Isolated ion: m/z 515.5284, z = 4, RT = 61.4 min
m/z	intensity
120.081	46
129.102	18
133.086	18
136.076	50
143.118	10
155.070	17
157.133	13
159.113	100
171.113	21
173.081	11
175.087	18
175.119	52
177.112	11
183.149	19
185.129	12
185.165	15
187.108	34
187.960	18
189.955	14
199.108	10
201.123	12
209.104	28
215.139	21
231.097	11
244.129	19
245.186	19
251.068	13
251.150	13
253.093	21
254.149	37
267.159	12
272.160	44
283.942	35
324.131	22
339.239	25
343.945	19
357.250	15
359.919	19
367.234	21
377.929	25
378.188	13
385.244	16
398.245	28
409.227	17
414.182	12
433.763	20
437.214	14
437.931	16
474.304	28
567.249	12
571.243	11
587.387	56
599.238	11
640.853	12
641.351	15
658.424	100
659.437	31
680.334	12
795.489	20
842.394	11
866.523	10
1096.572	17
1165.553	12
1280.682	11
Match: VSGVADHLAIDDAHALSIVR (prob. 99%)
Modified residues: none
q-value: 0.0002
Species: Salpingoeca rosetta
Precursor neutral mass: 2058.084 Da
Peak identities: 175.119 [y1], 474.304 [y4], 587.387 [y5], 658.424 [y6], 795.489 [y7], 398.245 [y7^2], 866.523 [y8], 433.763 [y8^2], 1096.572 [y10], 640.853 [y12^2], 187.108 [b2], 244.129 [b3], 159.113 [a2], 254.149 [int. ALS-H2O], 272.160 [int. ALS], 324.131 [int. ADH], 385.244 [int. ALSI], 437.214 [int. ADHL], 641.351 [y12^2+i]

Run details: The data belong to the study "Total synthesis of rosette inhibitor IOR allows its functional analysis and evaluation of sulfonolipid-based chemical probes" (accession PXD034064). Peptides were generated by digestion with trypsin.